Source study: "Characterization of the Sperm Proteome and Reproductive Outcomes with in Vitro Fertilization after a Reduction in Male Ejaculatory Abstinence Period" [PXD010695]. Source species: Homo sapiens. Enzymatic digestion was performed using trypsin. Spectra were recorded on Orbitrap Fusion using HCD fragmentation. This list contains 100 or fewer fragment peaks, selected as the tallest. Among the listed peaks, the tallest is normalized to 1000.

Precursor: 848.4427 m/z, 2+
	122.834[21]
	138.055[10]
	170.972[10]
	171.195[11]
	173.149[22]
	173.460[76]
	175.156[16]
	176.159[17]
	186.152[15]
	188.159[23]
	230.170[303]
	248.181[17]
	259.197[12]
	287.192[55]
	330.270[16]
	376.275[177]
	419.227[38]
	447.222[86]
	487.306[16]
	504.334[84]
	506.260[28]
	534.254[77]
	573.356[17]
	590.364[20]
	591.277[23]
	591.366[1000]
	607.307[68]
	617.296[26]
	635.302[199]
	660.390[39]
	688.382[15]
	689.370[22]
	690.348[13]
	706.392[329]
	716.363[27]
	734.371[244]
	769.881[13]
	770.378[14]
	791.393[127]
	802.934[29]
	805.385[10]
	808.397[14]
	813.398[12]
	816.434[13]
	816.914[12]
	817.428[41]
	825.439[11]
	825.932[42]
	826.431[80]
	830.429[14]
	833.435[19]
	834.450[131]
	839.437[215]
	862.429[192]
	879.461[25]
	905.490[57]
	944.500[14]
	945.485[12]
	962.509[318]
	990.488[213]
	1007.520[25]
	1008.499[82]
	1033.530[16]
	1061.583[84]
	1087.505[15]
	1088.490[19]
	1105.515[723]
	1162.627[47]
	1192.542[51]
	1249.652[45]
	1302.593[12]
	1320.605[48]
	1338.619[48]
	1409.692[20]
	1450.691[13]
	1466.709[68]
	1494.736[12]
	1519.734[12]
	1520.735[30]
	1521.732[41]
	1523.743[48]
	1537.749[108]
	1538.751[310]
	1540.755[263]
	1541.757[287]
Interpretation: [TMT6plex]-GC[Carbamidomethyl]STVGAQN[Deamidated]SQK[TMT6plex] (prob. 99%)
PTMs: a TMT 6/10/11-plex tag on the N-terminus, carbamidomethylation on C2, deamidation on N9 and a TMT 6/10/11-plex tag on K12
Formula: C63[13C]8H120N18[15N]2O25S
Monoisotopic mass: 1694.8663 Da
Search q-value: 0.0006
Species: Homo sapiens
Fragment assignments: intact tag = 230.170 | a1 = 259.197 | b1 = 287.192 | y1 = 376.275 | a2 = 419.227 | b2 = 447.222 | y2-17 = 487.306 | y2 = 504.334 | a3 = 506.260 | b3 = 534.254 | y3-18 = 573.356 | y3 = 591.366 | a4 = 607.307 | b4-18 = 617.296 | b4 = 635.302 | y4-18 = 688.382 | y4-17 = 689.370 | y4 = 706.392 | b5-18 = 716.363 | b5 = 734.371 | b6 = 791.393 | y5-18 = 816.434 | y5-17 = 817.428 | y5 = 834.450 | prec-18^2 = 839.437 | b7 = 862.429 | y6 = 905.490 | y7-18 = 944.500 | y7-17 = 945.485 | y7 = 962.509 | b8 = 990.488 | y8 = 1061.583 | b9-18 = 1087.505 | b9-17 = 1088.490 | b9 = 1105.515 | y9 = 1162.627 | b10 = 1192.542 | y10 = 1249.652 | b11-18 = 1302.593 | b11 = 1320.605 | y11 = 1409.692